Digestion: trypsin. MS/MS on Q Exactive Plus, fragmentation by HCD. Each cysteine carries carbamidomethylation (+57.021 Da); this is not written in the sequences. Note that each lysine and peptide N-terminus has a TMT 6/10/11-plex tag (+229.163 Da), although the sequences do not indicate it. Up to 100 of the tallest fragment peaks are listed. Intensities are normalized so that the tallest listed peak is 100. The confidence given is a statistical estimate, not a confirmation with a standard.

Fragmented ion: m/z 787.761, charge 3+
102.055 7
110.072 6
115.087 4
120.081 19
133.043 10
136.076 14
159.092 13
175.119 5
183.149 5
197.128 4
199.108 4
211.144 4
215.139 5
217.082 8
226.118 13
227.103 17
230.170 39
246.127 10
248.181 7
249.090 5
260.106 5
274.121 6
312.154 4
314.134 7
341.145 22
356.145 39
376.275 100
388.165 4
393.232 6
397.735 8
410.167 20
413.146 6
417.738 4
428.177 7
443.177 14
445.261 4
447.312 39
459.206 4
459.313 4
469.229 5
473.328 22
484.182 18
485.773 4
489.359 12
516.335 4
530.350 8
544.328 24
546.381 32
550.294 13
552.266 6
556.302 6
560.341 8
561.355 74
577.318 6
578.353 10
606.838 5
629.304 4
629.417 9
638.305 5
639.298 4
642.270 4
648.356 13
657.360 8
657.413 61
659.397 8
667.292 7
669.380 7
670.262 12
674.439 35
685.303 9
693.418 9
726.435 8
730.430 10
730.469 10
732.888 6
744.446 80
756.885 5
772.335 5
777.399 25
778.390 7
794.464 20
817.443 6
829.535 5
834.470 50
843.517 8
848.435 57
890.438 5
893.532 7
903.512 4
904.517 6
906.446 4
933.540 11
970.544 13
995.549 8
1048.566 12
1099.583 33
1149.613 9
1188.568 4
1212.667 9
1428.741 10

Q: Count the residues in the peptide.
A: It has 17 residues.

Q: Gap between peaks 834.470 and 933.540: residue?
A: A residue mass of 99.068, that of valine (V), matches the observed gap of 99.070.

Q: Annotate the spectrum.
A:
102.06,immonium E
133.04,immonium C(cam)
197.13,LT-H2O internal
199.11,PE-CO internal
215.14,LT internal
217.08,TD internal
227.10,PE internal
230.17,whole tag
246.13,CL-CO internal
260.11,VC internal
274.12,CL internal
314.13,SPE internal
356.15,PEE internal
376.28,y1
388.17,CLN internal
417.74,y5^2+
443.18,SPEE internal
445.26,b2
447.31,y2
459.21,ELTD internal
469.23,PEEL internal
516.34,a3
544.33,b3
561.36,y3
629.42,a4
657.41,b4
674.44,y4
685.30,PEELTD internal
726.44,b5-H2O
744.45,b5
817.44,y5-NH3
834.47,y5
933.54,y6
970.54,b7
1048.57,y7
1099.58,b8
1149.61,y8
1212.67,b9
1428.74,b11

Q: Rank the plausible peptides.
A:
#1 TNVISPEELTDVCLNAK (almost certain)

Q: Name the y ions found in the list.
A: y1, y2, y3, y4, y5, y6, y7 and y8.

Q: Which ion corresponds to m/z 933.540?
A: The ion observed at m/z 933.540 is y6. It represents the last 6 residues (VCLNAK), charge 1+.

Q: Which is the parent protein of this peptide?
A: 3-dehydroquinate synthase II family protein (E8L03_13390, A0ABX6NH31), residues 43 to 59 (shared; other genes: 1).